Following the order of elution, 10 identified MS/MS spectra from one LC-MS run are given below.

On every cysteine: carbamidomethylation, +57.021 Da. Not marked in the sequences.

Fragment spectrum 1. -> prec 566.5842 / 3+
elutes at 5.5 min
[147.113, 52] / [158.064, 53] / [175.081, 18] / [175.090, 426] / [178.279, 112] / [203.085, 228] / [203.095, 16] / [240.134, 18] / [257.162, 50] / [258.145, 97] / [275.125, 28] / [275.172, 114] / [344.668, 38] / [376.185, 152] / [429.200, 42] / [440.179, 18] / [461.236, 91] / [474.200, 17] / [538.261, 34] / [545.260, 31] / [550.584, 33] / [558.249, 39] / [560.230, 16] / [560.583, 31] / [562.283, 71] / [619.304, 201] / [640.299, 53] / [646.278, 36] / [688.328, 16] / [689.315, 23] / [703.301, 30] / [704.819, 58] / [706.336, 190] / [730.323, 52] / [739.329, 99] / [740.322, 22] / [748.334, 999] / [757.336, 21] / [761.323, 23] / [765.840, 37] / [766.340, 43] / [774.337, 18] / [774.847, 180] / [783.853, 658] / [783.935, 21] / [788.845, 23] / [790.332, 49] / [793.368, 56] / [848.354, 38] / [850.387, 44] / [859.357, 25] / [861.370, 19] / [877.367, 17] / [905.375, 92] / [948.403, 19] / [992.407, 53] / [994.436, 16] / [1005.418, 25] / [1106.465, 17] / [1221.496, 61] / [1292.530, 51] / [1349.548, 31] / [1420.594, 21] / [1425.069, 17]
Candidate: MASEREGSGSSGTGEQK - 99%
Chemical formula: C64H108N22O30S
Theoretical neutral mass: 1696.7322 Da
Error: -0.9 ppm
Residues the ladder does not order: R5-E6, G14-E15
Peaks accounted for:
y1	147.113
y2	275.172
y4	461.236
y5	562.283
y6	619.304
y7	706.336
y8	793.368
y9	850.387
y11	994.436
y13²⁺	640.299
y14²⁺	704.819
y15²⁺	748.334
y16²⁺	783.853
b2	203.085
b7	761.323
b8	848.354
b9	905.375
b10	992.407
y2-H2O	257.162
y2-NH3	258.145
y5-NH3	545.260
y7-H2O	688.328
y7-NH3	689.315
y7-H2O²⁺	344.668
y12-NH3	1106.465
y15-H2O²⁺	739.329
y16-H2O²⁺	774.847
a2	175.090
precursor-H2O³⁺	560.583

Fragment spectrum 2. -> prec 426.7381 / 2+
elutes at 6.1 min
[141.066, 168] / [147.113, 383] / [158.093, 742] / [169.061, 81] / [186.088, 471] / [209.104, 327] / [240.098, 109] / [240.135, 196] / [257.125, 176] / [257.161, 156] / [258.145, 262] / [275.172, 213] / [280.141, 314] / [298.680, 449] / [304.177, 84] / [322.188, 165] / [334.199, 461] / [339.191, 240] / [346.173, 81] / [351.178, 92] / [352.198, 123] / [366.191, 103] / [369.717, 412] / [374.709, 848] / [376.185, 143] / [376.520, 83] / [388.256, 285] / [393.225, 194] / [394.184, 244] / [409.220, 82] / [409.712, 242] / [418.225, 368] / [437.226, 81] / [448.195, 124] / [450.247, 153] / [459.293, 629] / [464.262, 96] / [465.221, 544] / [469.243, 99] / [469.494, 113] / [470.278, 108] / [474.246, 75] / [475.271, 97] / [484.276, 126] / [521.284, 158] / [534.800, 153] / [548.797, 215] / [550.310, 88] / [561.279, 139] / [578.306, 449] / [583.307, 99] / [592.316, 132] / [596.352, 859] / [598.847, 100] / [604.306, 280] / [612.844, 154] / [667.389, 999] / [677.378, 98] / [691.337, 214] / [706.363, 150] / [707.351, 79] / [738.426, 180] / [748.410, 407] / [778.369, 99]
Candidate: NAAHAIQK - 99%
Chemical formula: C36H61N13O11
Theoretical neutral mass: 851.4613 Da
Error: +0.3 ppm
Residues the ladder does not order: none
Peaks accounted for:
y1	147.113
y2	275.172
y3	388.256
y4	459.293
y5	596.352
y5²⁺	298.680
y6	667.389
y6²⁺	334.199
y7	738.426
y7²⁺	369.717
b2	186.088
b3	257.125
b4	394.184
b5	465.221
b6	578.306
b7	706.363
y2-H2O	257.161
y2-NH3	258.145
b2-NH3	169.061
b3-NH3	240.098
b5-NH3	448.195
b6-NH3	561.279
a2	158.093
a4	366.191
a5	437.226
a6	550.310
precursor-NH3²⁺	418.225
int(AH)	209.104
int(AAH)	280.141
int(HAI)	322.188
int(AAHA)	351.178
int(AHAI)	393.225
int(HAIQ)	450.247

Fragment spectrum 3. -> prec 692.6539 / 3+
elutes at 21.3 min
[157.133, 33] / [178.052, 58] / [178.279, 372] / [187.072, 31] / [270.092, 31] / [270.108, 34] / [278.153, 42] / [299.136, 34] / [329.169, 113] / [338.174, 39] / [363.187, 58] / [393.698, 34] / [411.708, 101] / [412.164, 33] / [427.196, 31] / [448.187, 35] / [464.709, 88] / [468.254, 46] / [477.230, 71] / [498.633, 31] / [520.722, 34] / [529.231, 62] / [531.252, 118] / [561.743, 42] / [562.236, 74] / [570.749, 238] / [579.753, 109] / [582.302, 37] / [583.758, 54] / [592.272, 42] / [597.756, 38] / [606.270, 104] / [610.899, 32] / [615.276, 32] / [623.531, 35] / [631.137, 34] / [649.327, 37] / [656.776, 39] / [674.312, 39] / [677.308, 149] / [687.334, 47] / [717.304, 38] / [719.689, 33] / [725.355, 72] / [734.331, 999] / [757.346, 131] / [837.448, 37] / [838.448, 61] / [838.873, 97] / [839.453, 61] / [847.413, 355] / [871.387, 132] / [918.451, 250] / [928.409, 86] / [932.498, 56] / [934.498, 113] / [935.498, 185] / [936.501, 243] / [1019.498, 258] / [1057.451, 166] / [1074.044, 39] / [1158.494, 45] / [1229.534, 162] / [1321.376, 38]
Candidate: TGRDTPENGETAIGAENSEK - 99%
Chemical formula: C82H134N26O37
Theoretical neutral mass: 2074.9403 Da
Error: -0.2 ppm
Residues the ladder does not order: T1-T5, P6-E7, S18-K20
Peaks accounted for:
y3	363.187
y4	477.230
y5	606.270
y6	677.308
y7	734.331
y8	847.413
y9	918.451
y10	1019.498
b5	531.252
b7	757.346
b8	871.387
b9	928.409
b9²⁺	464.709
b10	1057.451
b10²⁺	529.231
b11	1158.494
b11²⁺	579.753
b12	1229.534
b12²⁺	615.276
y7-NH3	717.304
b8-H2O²⁺	427.196
b10-NH3²⁺	520.722
b11-H2O²⁺	570.749
int(GE)	187.072

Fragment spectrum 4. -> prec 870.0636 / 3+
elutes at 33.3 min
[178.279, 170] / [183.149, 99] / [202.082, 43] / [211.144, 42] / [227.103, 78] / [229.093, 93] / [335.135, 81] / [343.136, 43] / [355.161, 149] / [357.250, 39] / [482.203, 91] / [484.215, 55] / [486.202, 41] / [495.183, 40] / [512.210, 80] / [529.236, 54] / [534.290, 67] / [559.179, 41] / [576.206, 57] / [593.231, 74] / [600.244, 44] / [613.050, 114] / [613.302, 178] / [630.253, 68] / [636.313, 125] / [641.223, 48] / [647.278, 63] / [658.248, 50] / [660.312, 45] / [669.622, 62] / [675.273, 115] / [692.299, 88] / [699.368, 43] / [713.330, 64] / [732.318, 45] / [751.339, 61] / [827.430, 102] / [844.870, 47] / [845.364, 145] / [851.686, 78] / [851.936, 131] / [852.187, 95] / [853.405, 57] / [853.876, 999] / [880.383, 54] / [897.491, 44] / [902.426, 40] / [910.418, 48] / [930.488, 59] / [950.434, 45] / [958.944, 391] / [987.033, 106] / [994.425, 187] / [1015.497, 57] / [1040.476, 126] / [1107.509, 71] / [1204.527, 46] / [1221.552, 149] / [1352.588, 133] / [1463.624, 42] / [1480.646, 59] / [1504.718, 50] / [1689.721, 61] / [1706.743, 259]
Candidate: VSNNNYPIPEQMNLNEDSCNKK - 99%
Chemical formula: C107H170N32O40S2
Theoretical neutral mass: 2607.1694 Da
Error: -0.1 ppm
Residues the ladder does not order: V1-N5, P9-E10, S18-K22
Peaks accounted for:
y5	636.313
y6	751.339
y7	880.383
y8	994.425
y9	1107.509
y10	1221.552
y11	1352.588
y12	1480.646
y14	1706.743
y14²⁺	853.876
y15²⁺	910.418
y16²⁺	958.944
y17²⁺	1040.476
b5	529.236
b6	692.299
y10-NH3	1204.527
y12-NH3	1463.624
y12-NH3²⁺	732.318
y14-NH3	1689.721
y14-H2O²⁺	844.870
y14-NH3²⁺	845.364
y16-NH3²⁺	950.434
b5-NH3	512.210
b6-NH3	675.273
int(PI-CO)	183.149
int(SN)	202.082
int(PI)	211.144
int(PE)	227.103
int(NN)	229.093
int(NNN)	343.136
int(PEQ)	355.161
int(PEQM)	486.202
int(PEQMN)	600.244
int(PEQMNL)	713.330

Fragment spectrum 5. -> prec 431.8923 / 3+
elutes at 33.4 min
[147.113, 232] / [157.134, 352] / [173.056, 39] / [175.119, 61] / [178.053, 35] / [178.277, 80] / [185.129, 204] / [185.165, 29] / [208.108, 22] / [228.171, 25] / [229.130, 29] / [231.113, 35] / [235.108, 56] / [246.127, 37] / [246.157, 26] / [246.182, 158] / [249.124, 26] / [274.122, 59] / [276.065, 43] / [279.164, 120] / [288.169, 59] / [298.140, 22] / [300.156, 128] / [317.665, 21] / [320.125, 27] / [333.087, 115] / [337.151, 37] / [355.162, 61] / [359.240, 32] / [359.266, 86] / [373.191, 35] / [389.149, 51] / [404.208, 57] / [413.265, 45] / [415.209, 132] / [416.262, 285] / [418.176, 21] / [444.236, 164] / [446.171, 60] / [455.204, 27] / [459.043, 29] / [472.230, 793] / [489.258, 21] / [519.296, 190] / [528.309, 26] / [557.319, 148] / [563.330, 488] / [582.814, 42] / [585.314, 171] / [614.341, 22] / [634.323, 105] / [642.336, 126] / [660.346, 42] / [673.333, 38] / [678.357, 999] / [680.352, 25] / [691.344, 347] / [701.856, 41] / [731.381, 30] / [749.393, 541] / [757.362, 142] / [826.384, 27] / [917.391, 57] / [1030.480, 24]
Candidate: EFRGLGDCLVK - 99%
Chemical formula: C56H92N16O17S
Theoretical neutral mass: 1292.6547 Da
Error: +0.3 ppm
Residues the ladder does not order: F2-L5
Peaks accounted for:
y1	147.113
y2	246.182
y3	359.266
y4	519.296
y5	634.323
y5²⁺	317.665
y6	691.344
y10²⁺	582.814
b6	660.346
y2-H2O	228.171
y6-H2O	673.333
b3-H2O	415.209
b3-H2O²⁺	208.108
b4-H2O	472.230
b5-H2O	585.314
b6-H2O	642.336
b7-H2O	757.362
b8-H2O	917.391
b9-H2O	1030.480
a2	249.124
int(GDC)	333.087
int(CLV)	373.191
int(DCL)	389.149
int(LGDC)	446.171

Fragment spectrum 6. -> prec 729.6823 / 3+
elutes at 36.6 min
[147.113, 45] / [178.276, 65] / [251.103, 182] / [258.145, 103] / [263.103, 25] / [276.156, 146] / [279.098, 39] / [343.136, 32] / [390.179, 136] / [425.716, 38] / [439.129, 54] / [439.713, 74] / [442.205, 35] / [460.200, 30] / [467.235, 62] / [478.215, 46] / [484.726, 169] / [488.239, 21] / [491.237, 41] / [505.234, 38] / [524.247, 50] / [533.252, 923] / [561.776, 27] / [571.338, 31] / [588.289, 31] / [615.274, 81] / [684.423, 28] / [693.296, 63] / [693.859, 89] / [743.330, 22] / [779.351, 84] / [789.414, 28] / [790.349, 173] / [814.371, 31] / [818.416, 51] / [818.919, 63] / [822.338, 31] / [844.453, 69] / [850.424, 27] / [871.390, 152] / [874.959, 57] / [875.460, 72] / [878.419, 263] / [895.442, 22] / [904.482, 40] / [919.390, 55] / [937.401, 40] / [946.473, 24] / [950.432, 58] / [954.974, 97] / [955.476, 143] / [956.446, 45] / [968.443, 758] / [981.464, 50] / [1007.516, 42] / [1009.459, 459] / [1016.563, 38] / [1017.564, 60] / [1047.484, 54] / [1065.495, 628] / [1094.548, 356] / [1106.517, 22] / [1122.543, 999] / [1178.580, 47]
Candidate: DYCIARVMLPPGAQHSDEK - 99%
Chemical formula: C93H147N27O30S2
Theoretical neutral mass: 2186.0249 Da
Error: +0.1 ppm
Residues the ladder does not order: D1-Y2, A5-R6, S16-D17
Peaks accounted for:
y1	147.113
y2	276.156
y4	478.215
y5	615.274
y6	743.330
y7	814.371
y8	871.390
y9	968.443
y9²⁺	484.726
y10	1065.495
y10²⁺	533.252
y11	1178.580
y15²⁺	818.416
y16²⁺	874.959
y17²⁺	954.974
b2	279.098
b3	439.129
b6	779.351
b6²⁺	390.179
b7	878.419
b7²⁺	439.713
b8	1009.459
b8²⁺	505.234
b9	1122.543
b9²⁺	561.776
b17²⁺	956.446
y2-H2O	258.145
y4-H2O	460.200
y9-H2O	950.432
y10-H2O	1047.484
y10-H2O²⁺	524.247
a2	251.103
a7	850.424
a8	981.464
a9	1094.548
int(PGAQH)	491.237
int(PPGAQH)	588.289
y15²⁺+i	818.919
y16²⁺+i	875.460
y17²⁺+i	955.476

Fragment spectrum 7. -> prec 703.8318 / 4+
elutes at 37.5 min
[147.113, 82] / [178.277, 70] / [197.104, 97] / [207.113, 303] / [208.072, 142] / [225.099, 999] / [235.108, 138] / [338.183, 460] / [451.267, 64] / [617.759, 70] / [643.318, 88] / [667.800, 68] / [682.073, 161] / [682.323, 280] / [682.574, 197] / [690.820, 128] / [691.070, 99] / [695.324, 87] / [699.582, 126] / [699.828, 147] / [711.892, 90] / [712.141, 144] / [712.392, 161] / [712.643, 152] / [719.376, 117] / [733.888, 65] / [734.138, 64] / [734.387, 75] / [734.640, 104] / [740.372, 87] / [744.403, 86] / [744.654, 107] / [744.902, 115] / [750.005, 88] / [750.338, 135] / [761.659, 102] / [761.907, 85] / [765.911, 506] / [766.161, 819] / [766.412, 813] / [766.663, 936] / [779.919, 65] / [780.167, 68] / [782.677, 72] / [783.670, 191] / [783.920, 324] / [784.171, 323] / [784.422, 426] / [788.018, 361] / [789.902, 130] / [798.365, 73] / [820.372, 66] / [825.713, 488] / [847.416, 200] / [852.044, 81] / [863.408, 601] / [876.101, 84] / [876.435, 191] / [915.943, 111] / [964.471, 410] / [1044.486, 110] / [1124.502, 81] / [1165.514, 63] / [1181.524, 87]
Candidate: SHLLNCCPHDVLSGTRMDLGECLK - 99%
Chemical formula: C115H190N36O38S4
Theoretical neutral mass: 2811.2925 Da
Error: +2.0 ppm
Residues the ladder does not order: L12-D18, L19-E21, C22-L23
Peaks accounted for:
y1	147.113
y6	719.376
y13²⁺	740.372
y14²⁺	789.902
y15²⁺	847.416
y16²⁺	915.943
y17²⁺	964.471
y17³⁺	643.318
y18²⁺	1044.486
y19²⁺	1124.502
y19³⁺	750.005
y20²⁺	1181.524
y20³⁺	788.018
y21³⁺	825.713
y22³⁺	863.408
y23⁴⁺	682.073
b2	225.099
b3	338.183
b4	451.267
b10²⁺	617.759
b21³⁺	798.365
a2	197.104
y23⁴⁺+i	682.323
y23⁴⁺+2i	682.574
y19³⁺+i	750.338

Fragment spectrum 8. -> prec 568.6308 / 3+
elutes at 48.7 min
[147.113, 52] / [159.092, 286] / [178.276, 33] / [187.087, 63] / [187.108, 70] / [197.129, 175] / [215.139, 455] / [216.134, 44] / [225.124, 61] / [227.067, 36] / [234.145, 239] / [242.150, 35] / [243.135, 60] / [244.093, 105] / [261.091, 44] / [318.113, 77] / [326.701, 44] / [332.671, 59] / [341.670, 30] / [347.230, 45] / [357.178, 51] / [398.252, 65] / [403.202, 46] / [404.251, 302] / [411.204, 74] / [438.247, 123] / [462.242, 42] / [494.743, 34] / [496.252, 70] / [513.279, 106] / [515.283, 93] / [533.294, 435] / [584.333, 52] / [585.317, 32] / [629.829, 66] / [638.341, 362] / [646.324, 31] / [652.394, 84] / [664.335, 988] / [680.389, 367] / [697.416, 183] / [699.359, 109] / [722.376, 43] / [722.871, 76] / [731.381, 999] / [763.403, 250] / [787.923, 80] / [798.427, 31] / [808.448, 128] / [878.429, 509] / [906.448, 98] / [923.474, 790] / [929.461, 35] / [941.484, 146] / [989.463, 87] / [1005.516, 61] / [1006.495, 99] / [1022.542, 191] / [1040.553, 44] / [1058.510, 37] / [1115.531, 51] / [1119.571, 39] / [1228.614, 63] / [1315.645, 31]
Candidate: ELWRIQDVMEGLSK - 99%
Chemical formula: C75H122N20O23S
Theoretical neutral mass: 1702.8712 Da
Error: -0.4 ppm
Residues the ladder does not order: none
Peaks accounted for:
y1	147.113
y2	234.145
y3	347.230
y4	404.251
y5	533.294
y6	664.335
y6²⁺	332.671
y7	763.403
y8	878.429
y9	1006.495
y10	1119.571
y11²⁺	638.341
y12²⁺	731.381
y13²⁺	787.923
b2	243.135
b4	585.317
b7	941.484
b8	1040.553
y2-H2O	216.134
y5-H2O	515.283
y6-H2O	646.324
y9-NH3	989.463
y9-H2O²⁺	494.743
y11-NH3²⁺	629.829
y12-H2O²⁺	722.376
y12-NH3²⁺	722.871
b2-H2O	225.124
b3-H2O	411.204
b5-H2O	680.389
b6-H2O	808.448
b7-H2O	923.474
b7-H2O²⁺	462.242
b8-H2O	1022.542
a2	215.139
int(IQ)	242.150
int(QD)	244.093
int(ME)	261.091
int(MEG)	318.113
int(IQD)	357.178
int(RIQ)	398.252
int(RIQD)	513.279
int(WRIQ)	584.333
Imm-W	159.092

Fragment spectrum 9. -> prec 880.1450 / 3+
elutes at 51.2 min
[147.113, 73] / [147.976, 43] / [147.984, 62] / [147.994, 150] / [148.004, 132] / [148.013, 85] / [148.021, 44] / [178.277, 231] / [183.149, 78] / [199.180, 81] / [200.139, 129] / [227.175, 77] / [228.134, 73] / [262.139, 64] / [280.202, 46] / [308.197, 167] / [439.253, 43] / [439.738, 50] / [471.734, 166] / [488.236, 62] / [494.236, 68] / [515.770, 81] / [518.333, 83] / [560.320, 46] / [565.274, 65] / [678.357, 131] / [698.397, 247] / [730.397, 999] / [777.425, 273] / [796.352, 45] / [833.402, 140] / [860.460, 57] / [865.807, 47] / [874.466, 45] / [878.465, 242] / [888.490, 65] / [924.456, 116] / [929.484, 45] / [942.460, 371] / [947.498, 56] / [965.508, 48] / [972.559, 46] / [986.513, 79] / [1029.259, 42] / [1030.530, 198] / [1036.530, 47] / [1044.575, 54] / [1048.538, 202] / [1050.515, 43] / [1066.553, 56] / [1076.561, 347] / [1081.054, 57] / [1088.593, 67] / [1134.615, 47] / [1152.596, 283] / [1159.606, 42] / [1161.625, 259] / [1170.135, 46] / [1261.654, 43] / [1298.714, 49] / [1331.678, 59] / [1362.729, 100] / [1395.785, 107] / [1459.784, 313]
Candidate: EQHVALVTSTLPPLPLPPM[Oxidation]LPEDK - 99%
Chemical formula: C120H196N28O36S
Theoretical neutral mass: 2637.4088 Da
Error: +1.7 ppm
Residues the ladder does not order: E1-V4, P13-L14, P15-L16, P17-L20, P21-E22
Peaks accounted for:
y1	147.113
y2	262.139
y4	488.236
y8	942.460
y8²⁺	471.734
y10	1152.596
y12	1362.729
y13	1459.784
y13²⁺	730.397
b4	494.236
b5	565.274
b6	678.357
b7	777.425
b8	878.465
b8²⁺	439.738
b9	965.508
b10	1066.553
y8-H2O	924.456
y10-CH4SO	1088.593
y13-CH4SO	1395.785
y13-CH4SO²⁺	698.397
b8-H2O	860.460
b9-H2O	947.498
b10-H2O	1048.538
b11-H2O	1161.625
precursor-NH3³⁺	874.466
int(LPP)	308.197
int(PPLPL)	518.333

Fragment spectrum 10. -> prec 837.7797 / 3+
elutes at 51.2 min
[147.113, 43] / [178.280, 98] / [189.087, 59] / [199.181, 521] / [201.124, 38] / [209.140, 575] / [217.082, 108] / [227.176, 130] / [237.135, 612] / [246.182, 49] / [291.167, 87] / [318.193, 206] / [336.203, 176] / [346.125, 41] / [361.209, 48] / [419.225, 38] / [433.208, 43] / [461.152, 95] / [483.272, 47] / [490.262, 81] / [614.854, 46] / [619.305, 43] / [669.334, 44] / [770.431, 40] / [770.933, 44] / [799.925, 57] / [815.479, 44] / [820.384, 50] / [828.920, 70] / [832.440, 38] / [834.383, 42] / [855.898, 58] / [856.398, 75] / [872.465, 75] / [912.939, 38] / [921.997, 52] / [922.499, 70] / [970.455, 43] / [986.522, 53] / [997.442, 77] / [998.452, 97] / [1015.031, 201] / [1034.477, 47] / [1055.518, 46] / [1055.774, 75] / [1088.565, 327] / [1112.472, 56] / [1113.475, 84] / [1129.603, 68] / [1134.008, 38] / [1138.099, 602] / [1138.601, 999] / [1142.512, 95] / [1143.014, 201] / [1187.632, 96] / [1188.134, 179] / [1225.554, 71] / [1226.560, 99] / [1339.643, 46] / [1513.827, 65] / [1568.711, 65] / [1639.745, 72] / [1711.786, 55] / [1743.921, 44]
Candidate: HVVFGEVTEGLDVLRQIEAQGSK - 99%
Chemical formula: C110H179N31O36
Theoretical neutral mass: 2510.3129 Da
Error: +1.7 ppm
Residues the ladder does not order: T8-E9, L11-D12, V13-I17, G21-S22
Peaks accounted for:
y1	147.113
y3	291.167
y4	419.225
y5	490.262
y6	619.305
y11²⁺	614.854
y14	1513.827
y16	1743.921
y16²⁺	872.465
y17²⁺	921.997
y18²⁺	986.522
y19²⁺	1015.031
y20²⁺	1088.565
y21²⁺	1138.099
y22²⁺	1187.632
b2	237.135
b3	336.203
b4	483.272
b6	669.334
b10	1055.518
b3-H2O	318.193
a2	209.140
int(VT)	201.124
int(VFGE)	433.208
y17²⁺+i	922.499
y21²⁺+i	1138.601
y22²⁺+i	1188.134

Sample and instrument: Organisms in this study: Homo sapiens and Mus musculus. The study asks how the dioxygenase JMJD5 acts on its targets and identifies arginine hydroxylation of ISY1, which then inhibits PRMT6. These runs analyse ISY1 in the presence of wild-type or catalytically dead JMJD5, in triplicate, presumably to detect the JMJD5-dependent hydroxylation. Proteins were digested with trypsin. Fragmentation: HCD; instrument: Orbitrap Fusion Lumos.